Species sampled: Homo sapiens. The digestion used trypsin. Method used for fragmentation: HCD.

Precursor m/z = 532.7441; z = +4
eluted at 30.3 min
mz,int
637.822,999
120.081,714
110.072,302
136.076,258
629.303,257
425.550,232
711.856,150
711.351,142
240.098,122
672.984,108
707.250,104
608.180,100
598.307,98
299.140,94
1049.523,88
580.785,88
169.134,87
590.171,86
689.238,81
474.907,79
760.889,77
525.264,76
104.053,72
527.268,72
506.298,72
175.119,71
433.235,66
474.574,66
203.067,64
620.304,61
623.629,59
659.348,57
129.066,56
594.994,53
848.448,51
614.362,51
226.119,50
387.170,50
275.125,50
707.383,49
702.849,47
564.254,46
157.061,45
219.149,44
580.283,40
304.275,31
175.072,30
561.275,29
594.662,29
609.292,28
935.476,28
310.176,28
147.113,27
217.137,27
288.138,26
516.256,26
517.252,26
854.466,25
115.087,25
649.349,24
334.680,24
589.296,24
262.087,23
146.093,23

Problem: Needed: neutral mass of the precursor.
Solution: That works out to 2126.947 Da: (m/z − 1.00728) × 4.

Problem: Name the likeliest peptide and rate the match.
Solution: SN(deam)GC(cam)GMVFPQNSHLASHQR (0.99)

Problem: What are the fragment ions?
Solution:
104.053 imm. M
110.072 imm. H
120.081 imm. F
175.072 a2+
175.119 y1+
203.067 b2+
226.119 internal PQ
288.138 internal GMV
425.550 y11+++
474.574 y12+++
474.907 y12+++ 13C
516.256 y9-H2O++
525.264 y9++
527.268 y4+
564.254 internal PQNSH
580.785 y10-NH3++
589.296 y10++
590.171 b6-H2O+
598.307 y5+
608.180 b6+
623.629 y16+++
629.303 y11-NH3++
637.822 y11++
689.238 b7-H2O+
702.849 y12-NH3++
707.250 b7+
711.351 y12++
711.856 y12++ 13C
760.889 y13++
848.448 y7+
935.476 y8+
1049.523 y9+